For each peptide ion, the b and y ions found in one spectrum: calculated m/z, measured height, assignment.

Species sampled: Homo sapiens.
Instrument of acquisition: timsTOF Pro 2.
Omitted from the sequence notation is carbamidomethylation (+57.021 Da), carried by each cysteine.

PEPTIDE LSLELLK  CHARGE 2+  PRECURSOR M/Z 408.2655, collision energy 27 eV
443.250,100 (b4)|373.281,92 (y3)|
260.197,80 (y2)|702.440,80 (y6)|
502.324,68 (y4)|556.334,66 (b5)|
615.408,51 (y5)|314.207,21 (b3)

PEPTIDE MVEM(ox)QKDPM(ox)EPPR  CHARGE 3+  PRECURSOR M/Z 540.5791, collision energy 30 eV
369.224,100 (y3)|695.310,83 (y11²⁺)|
371.681,77 (y6²⁺)|557.271,76 (y9²⁺)|
630.789,66 (y10²⁺)|742.355,61 (y6)|
498.267,54 (y4)|382.177,44 (b6²⁺)|
626.256,44 (b10²⁺)|744.845,39 (y12²⁺)|
493.242,38 (y8²⁺)|857.382,36 (y7)|
507.194,23 (b4)|985.477,19 (y8)|
723.309,11 (b12²⁺)

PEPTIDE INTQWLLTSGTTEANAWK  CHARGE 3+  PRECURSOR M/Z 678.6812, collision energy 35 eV
756.404,100 (b6)|718.352,83 (y6)|
643.320,83 (b5)|819.400,82 (y7)|
977.469,71 (y9)|1064.501,70 (y10)|
589.309,64 (y5)|920.447,47 (y8)|
1165.548,44 (y11)|518.272,42 (y4)|
869.488,29 (b7)|333.192,27 (y2)|
329.182,25 (b3)|228.134,20 (b2)|
457.241,20 (b4)|404.229,18 (y3)|
583.278,13 (y11²⁺)|639.820,12 (y12²⁺)|
1278.632,11 (y12)|410.203,10 (y7²⁺)|
970.536,9 (b8)|960.976,7 (y17²⁺)|
853.431,7 (y15²⁺)|1215.637,7 (b11)|
532.754,6 (y10²⁺)|489.238,5 (y9²⁺)|
789.402,5 (y14²⁺)|696.362,5 (y13²⁺)|
1114.589,4 (b10)|460.727,4 (y8²⁺)|
1057.568,3 (b9)|1516.764,3 (b14)|
1391.717,3 (y13)|903.955,2 (y16²⁺)|
1577.796,1 (y14)|1316.684,1 (b12)

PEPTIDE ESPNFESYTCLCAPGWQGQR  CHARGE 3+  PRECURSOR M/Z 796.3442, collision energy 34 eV
717.324,100 (y12²⁺)|360.199,86 (y3)|
414.709,84 (y7²⁺)|575.246,82 (b5)|
488.258,63 (y4)|906.893,62 (y15²⁺)|
899.448,60 (y8)|674.337,52 (y5)|
828.411,47 (y7)|731.358,46 (y6)|
450.228,42 (y8²⁺)|1059.479,41 (y9)|
791.321,32 (b7)|954.384,23 (b8)

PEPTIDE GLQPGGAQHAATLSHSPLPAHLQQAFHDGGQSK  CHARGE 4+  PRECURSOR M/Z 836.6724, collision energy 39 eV
601.781,100 (y11²⁺)|419.225,89 (y4)|
762.371,85 (y14²⁺)|915.966,80 (y17²⁺)|
726.853,76 (y13²⁺)|757.379,62 (b16²⁺)|
959.482,58 (y18²⁺)|591.273,51 (y6)|
299.171,45 (b3)|875.401,38 (y8)|
1202.628,35 (b13)|728.332,28 (y7)|
510.267,27 (b6)|453.246,19 (b5)

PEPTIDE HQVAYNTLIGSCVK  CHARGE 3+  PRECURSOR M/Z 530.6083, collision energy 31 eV
266.125,100 (b2)|464.238,97 (b8²⁺)|
663.349,78 (y6)|365.193,74 (b3)|
550.265,67 (y5)|713.337,67 (b6)|
436.230,56 (b4)|599.294,54 (b5)|
814.384,42 (b7)

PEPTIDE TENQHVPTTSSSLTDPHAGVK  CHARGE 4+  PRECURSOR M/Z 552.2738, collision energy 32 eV
608.352,100 (y6)|304.679,37 (y6²⁺)|
610.258,34 (b5)|469.259,31 (y9²⁺)|
305.633,30 (b5²⁺)|749.381,24 (y15²⁺)|
824.426,24 (y8)|1024.542,22 (y10)|
355.167,21 (b6²⁺)|473.199,21 (b4)|
511.299,21 (y5)|723.378,20 (y7)|
362.193,19 (y7²⁺)|504.741,19 (b9²⁺)|
556.291,18 (y11²⁺)|1095.506,17 (b10)|
374.240,16 (y4)|548.257,15 (b10²⁺)|
867.444,15 (y17²⁺)|1269.571,15 (b12)|
709.326,15 (b6)|345.140,13 (b3)|
1008.474,13 (b9)|907.427,9 (b8)|
412.717,9 (y8²⁺)|937.510,9 (y9)|
1198.606,7 (y12)|303.203,6 (y3)|
1111.574,2 (y11)

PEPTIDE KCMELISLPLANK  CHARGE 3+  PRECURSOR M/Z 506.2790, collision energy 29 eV
542.330,100 (y5)|742.446,41 (y7)|
445.277,34 (y4)|662.300,34 (b5)|
332.193,28 (y3)|271.668,23 (y5²⁺)|
549.216,22 (b4)|655.414,16 (y6)|
862.416,15 (b7)|975.500,14 (b8)|
775.384,14 (b6)|420.173,12 (b3)

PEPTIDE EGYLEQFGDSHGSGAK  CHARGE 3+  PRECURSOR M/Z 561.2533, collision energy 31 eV
815.364,100 (y9)|481.720,95 (y10²⁺)|
545.749,87 (y11²⁺)|643.316,82 (y7)|
1219.534,82 (y12)|408.186,80 (y9²⁺)|
610.271,66 (y12²⁺)|758.343,64 (y8)|
720.320,63 (b6)|748.344,60 (y14²⁺)|
322.162,53 (y7²⁺)|962.433,47 (y10)|
419.225,36 (y5)|1090.491,33 (y11)|
924.410,31 (b8)|592.261,29 (b5)|
768.323,26 (b15²⁺)|666.813,18 (y13²⁺)|
556.284,16 (y6)